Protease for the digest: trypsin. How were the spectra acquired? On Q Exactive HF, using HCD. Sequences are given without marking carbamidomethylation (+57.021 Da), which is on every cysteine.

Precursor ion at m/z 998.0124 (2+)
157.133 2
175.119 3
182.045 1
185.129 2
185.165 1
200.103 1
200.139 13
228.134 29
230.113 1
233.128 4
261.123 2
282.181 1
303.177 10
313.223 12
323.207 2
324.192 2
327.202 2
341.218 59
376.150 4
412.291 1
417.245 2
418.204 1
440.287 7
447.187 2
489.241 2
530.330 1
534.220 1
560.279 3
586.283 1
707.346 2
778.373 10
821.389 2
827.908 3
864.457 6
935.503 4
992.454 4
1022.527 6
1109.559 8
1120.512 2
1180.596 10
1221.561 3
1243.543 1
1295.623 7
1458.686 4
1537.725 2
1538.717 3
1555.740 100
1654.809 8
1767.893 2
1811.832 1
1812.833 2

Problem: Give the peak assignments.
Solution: 175.119 y_1, 200.139 a_2, 228.134 b_2, 233.128 int PY-CO, 261.123 int PY, 313.223 a_3, 323.207 b_3-H2O, 324.192 b_3-NH3, 341.218 b_3, 376.150 int PYD, 412.291 a_4, 417.245 y_3, 440.287 b_4, 447.187 int PYDA, 530.330 y_4, 534.220 int PYDAS, 778.373 y_14²⁺, 827.908 y_15²⁺, 864.457 y_7, 935.503 y_8, 1022.527 y_9, 1109.559 y_10, 1180.596 y_11, 1295.623 y_12, 1458.686 y_13, 1537.725 y_14-H2O, 1538.717 y_14-NH3, 1555.740 y_14, 1654.809 y_15, 1767.893 y_16

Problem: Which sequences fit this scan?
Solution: NLLVPYDASSAGNYLIER (99%)

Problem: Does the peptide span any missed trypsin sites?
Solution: No, none.